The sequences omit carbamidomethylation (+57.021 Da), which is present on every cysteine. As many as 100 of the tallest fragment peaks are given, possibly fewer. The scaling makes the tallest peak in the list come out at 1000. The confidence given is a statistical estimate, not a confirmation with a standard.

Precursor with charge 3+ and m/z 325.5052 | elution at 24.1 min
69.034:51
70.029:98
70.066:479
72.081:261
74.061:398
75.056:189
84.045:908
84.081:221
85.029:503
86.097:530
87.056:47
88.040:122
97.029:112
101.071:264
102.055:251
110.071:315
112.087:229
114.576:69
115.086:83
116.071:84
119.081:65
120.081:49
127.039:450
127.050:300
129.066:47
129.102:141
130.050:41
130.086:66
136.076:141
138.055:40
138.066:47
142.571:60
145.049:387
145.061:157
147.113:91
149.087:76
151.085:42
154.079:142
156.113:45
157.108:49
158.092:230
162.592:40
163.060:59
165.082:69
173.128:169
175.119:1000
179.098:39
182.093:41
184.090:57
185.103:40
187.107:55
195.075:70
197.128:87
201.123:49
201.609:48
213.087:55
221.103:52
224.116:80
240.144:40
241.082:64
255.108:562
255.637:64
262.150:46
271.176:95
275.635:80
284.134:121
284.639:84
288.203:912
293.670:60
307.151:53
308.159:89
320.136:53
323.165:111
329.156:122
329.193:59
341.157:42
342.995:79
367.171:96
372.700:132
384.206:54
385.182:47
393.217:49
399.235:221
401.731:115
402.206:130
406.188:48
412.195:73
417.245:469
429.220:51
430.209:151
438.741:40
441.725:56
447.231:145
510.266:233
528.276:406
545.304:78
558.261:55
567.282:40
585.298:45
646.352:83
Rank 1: ERLESANR
Match probability: 0.90
Modified residues: none | Elemental formula: C38H67N15O15 | Calculated monoisotopic mass: 973.4941 Da | Share of listed intensity explained: 30% | Cleavages seen: 4 of 7 | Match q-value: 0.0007 | Protein: Angiomotin-like protein 2 (Amotl2, Q8K371) | Residues: 392-399 | Species: Mus musculus
Marked peaks: 84.045 (imm. E-H2O); 86.097 (imm. L/I); 87.056 (imm. N); 102.055 (a1); 112.087 (imm. R-NH3); 157.108 (y1-H2O); 158.092 (y1-NH3); 175.119 (y1); 224.116 (y4++); 255.637 (b4-H2O++); 308.159 (b5++); 399.235 (b3); 429.220 (y4-H2O); 447.231 (y4); 510.266 (b4-H2O); 528.276 (b4); 558.261 (y5-H2O)

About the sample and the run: This one is from Mus musculus. Conditions of this sample: genotype: wild type. Enzymatic digestion was performed using trypsin. Acquired on Q Exactive Plus with HCD.